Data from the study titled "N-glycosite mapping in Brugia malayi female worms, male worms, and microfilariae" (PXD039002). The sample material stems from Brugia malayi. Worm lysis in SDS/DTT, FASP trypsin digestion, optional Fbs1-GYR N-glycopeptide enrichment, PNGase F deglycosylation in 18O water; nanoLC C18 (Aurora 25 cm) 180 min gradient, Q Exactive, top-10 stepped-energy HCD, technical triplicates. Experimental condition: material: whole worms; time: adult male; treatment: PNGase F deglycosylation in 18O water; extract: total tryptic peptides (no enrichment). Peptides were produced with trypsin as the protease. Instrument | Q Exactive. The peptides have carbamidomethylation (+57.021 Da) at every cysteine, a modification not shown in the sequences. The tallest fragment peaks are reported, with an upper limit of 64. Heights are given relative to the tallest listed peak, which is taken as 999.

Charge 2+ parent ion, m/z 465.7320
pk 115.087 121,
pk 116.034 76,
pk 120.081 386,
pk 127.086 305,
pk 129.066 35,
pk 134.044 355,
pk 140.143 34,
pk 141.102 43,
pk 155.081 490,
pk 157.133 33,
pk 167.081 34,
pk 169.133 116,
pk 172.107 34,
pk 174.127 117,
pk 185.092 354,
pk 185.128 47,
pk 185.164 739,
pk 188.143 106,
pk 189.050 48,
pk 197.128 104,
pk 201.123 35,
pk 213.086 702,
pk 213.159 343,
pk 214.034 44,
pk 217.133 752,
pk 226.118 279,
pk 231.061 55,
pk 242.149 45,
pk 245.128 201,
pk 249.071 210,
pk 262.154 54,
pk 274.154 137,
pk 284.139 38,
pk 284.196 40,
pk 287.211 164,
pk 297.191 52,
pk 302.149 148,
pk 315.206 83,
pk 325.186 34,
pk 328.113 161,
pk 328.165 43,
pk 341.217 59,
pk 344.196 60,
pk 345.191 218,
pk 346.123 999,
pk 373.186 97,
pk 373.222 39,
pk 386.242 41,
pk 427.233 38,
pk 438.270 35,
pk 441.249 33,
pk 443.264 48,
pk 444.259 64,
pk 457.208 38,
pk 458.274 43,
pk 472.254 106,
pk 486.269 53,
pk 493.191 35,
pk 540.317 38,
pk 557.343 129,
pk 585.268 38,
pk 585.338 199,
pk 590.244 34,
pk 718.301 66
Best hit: VLAGPFPDD (prob. 0.99)
Modifications: none | Molecular formula: C43H63N9O14 | Monoisotopic mass: 929.4494 Da | Precursor mass error: -0.0 ppm | Backbone bonds with an ion: 7 of 8 | Protein: BMA-MLC-3 (bma-mlc-3, A0A0I9N6H9) | Organism: Brugia malayi | Observed mass: 929.449 Da | Order taken from the database: V1-L2
Assignments:
pk 115.087 121 "?",
pk 116.034 76 "y1-H2O",
pk 120.081 386 "imm F",
pk 127.086 305 "?",
pk 129.066 35 "?",
pk 134.044 355 "y1",
pk 140.143 34 "?",
pk 141.102 43 "?",
pk 155.081 490 "?",
pk 157.133 33 "?",
pk 167.081 34 "?",
pk 169.133 116 "?",
pk 172.107 34 "?",
pk 174.127 117 "?",
pk 185.092 354 "?",
pk 185.128 47 "?",
pk 185.164 739 "a2",
pk 188.143 106 "?",
pk 189.050 48 "?",
pk 197.128 104 "?",
pk 201.123 35 "?",
pk 213.086 702 "?",
pk 213.159 343 "b2",
pk 214.034 44 "?",
pk 217.133 752 "?",
pk 226.118 279 "int(AGP)",
pk 231.061 55 "y2-H2O",
pk 242.149 45 "int(LAG)",
pk 245.128 201 "?",
pk 249.071 210 "y2",
pk 262.154 54 "?",
pk 274.154 137 "?",
pk 284.139 38 "?",
pk 284.196 40 "b3",
pk 287.211 164 "?",
pk 297.191 52 "?",
pk 302.149 148 "int(GPF)",
pk 315.206 83 "?",
pk 325.186 34 "?",
pk 328.113 161 "y3-H2O",
pk 328.165 43 "?",
pk 341.217 59 "b4",
pk 344.196 60 "?",
pk 345.191 218 "?",
pk 346.123 999 "y3",
pk 373.186 97 "int(AGPF)",
pk 373.222 39 "?",
pk 386.242 41 "?",
pk 427.233 38 "?",
pk 438.270 35 "b5",
pk 441.249 33 "?",
pk 443.264 48 "?",
pk 444.259 64 "?",
pk 457.208 38 "int(PFPD)",
pk 458.274 43 "?",
pk 472.254 106 "?",
pk 486.269 53 "?",
pk 493.191 35 "y4",
pk 540.317 38 "?",
pk 557.343 129 "a6",
pk 585.268 38 "?",
pk 585.338 199 "b6",
pk 590.244 34 "y5",
pk 718.301 66 "y7"